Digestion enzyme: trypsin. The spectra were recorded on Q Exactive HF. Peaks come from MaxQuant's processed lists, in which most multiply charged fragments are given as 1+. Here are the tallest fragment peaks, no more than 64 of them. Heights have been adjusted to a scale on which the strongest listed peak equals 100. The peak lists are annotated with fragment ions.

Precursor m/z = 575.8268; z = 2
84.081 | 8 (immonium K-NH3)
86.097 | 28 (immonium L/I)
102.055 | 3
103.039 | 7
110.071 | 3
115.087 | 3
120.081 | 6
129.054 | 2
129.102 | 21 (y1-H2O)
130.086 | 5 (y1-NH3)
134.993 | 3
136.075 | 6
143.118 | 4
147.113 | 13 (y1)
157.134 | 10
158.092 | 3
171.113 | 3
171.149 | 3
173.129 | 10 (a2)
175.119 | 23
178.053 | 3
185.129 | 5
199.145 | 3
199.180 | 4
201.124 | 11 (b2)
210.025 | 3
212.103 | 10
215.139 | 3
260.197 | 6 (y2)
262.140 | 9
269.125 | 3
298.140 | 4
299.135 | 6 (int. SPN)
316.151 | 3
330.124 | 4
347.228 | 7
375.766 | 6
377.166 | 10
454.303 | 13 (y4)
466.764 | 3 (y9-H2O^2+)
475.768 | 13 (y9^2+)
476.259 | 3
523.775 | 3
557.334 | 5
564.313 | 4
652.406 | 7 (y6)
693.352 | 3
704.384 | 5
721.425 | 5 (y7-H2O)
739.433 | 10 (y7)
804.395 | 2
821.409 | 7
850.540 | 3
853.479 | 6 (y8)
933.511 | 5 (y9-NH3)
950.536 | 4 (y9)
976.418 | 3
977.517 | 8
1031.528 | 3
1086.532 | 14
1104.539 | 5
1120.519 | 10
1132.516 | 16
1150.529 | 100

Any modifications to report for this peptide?
No modification to report.

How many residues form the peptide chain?
It contains 11 residues.

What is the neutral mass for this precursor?
From (m/z − 1.00728) × 2 we get 1149.639 Da.

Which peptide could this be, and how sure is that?
LSPNSPTPPLK
Confidence in the match: 99%
Could also be: nothing close

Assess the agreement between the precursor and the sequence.
The theoretical m/z is 575.8270, which gives an error of -0.3 ppm.

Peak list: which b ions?
b2.